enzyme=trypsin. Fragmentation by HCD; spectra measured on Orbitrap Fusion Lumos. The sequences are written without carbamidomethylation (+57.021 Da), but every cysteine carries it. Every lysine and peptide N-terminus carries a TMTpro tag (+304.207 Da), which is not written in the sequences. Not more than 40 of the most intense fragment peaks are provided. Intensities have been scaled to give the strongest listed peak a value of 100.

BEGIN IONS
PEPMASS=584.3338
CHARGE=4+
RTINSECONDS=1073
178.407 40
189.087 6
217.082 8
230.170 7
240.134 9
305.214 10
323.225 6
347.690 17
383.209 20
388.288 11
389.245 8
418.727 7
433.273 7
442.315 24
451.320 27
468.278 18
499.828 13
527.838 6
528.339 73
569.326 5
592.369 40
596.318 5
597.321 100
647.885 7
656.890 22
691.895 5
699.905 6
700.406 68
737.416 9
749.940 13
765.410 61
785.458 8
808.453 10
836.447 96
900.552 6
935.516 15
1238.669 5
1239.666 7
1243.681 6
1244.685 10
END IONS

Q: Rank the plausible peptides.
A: YEPAAVSEQGDKK
Confidence: 99%

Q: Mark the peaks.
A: int. SE-CO 189.087; int. SE 217.082; int. PAA 240.134; cleaved tag 305.214; y2²⁺ 442.315; y1 451.320; b1 468.278; y3²⁺ 499.828; y4²⁺ 528.339; a2 569.326; y5²⁺ 592.369; b2 597.321; y6-H2O²⁺ 647.885; y6²⁺ 656.890; y7-NH3²⁺ 691.895; y7²⁺ 700.406; a4 737.416; y8²⁺ 749.940; b4 765.410; y9²⁺ 785.458; a5 808.453; b5 836.447; b6 935.516

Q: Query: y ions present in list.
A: y1, y2, y3, y4, y5, y6, y7, y8 and y9.

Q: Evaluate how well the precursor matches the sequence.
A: m/z (calc) = 584.3335; error = +0.5 ppm.

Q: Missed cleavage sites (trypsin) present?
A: Number missed: 1, directly after K12.

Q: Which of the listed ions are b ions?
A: b1, b2, b4, b5 and b6.